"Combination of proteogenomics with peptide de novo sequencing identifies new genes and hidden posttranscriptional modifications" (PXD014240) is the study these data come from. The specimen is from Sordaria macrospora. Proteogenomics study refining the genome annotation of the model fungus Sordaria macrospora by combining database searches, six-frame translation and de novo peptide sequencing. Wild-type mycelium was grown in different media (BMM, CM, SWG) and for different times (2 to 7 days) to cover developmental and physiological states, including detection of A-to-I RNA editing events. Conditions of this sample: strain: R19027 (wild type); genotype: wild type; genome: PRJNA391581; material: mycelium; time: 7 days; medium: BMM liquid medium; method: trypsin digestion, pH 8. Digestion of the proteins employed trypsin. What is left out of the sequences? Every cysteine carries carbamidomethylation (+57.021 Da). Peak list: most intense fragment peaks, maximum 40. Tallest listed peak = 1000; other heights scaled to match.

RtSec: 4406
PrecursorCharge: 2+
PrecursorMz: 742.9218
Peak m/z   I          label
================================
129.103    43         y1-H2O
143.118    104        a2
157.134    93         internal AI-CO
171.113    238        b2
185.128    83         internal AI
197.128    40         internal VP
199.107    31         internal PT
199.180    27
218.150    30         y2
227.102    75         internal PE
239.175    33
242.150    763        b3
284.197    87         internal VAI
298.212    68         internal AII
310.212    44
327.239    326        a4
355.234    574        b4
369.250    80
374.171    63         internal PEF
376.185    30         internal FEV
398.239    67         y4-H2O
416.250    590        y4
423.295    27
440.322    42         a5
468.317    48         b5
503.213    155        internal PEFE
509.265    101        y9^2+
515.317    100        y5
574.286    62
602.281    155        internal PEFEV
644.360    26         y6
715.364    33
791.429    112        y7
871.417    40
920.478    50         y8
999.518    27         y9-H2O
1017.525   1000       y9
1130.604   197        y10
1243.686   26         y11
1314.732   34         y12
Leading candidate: AVAIIPEFEVPTAK (0.99)
Formula: C70H113N15O20
Monoisotopic mass: 1483.8286 Da
Protein: Homoserine kinase (SMACR_07850, A0A8S8ZLQ3)
Position in protein: 219-232
Order not shown by the fragments: A1-V2, P11-T12, A13-K14